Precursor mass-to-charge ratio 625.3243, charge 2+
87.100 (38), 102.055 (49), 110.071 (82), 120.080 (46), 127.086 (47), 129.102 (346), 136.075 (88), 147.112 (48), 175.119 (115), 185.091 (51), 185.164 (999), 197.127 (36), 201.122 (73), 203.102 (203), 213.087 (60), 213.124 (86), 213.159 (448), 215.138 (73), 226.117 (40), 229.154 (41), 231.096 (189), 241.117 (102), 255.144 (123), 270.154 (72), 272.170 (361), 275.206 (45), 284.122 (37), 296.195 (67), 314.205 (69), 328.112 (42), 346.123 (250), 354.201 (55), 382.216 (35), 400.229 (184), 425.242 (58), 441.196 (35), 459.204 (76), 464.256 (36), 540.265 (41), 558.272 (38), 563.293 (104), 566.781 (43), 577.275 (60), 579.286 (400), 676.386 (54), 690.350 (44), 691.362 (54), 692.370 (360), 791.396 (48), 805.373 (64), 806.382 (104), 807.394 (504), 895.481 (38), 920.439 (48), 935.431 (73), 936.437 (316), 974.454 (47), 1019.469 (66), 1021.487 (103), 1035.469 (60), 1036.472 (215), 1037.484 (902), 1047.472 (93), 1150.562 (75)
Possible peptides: none found

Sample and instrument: Peptides were produced with trypsin as the protease.